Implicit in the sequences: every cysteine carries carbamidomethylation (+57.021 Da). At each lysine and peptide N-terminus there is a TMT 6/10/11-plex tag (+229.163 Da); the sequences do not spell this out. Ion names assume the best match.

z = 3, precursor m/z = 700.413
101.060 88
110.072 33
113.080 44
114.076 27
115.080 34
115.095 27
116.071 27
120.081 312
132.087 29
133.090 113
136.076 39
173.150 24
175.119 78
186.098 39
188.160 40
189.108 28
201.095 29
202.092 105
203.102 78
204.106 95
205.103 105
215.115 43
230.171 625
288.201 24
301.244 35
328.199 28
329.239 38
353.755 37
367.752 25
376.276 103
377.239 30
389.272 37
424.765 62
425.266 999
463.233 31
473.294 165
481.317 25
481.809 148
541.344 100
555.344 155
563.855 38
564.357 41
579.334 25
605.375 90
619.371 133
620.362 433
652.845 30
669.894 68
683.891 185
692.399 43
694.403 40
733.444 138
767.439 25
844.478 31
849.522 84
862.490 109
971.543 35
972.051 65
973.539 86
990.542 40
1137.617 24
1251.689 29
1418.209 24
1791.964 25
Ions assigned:
376.276 y1 +K
473.294 y2 +D(-h2o)
620.362 y3 +F
733.444 y4 +I
862.490 y5 +E
990.542 y6 +Q
1137.617 y7 +F
377.239 b1 +F
367.752 b2++ +K
849.522 b3 +D
425.266 b3++
481.809 b4++ +I
555.344 b5++ +F
619.371 b6++ +Q
683.891 b7++ +E
844.478 y5-H2O
694.403 parent-H2O+++
120.081 immonium F
230.171 cleaved tag
Peptide candidates:
- FKDIFQEIFD(-h2o)K, probability 90%
Calculated monoisotopic mass: 2098.2071 Da
Share of listed intensity explained: 64%
Bonds covered: 10 of 10
Residues the ladder does not order: none

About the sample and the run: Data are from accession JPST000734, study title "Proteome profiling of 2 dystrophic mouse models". Species of origin: Mus musculus. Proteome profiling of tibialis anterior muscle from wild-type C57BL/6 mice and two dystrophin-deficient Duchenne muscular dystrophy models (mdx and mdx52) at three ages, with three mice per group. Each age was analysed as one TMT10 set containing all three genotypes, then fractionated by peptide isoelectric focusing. The sample: strain: C57BL/6 background; material: tibialis anterior muscle; health: mixed: healthy and Duchenne muscular dystrophy models; time: 80 weeks of age; multiplexed genotypes: wild type, mdx, mdx52 (3 mice each); fraction: IEF fraction 59. Digested with trypsin. Mass spectrometer Q Exactive, fragmentation HCD.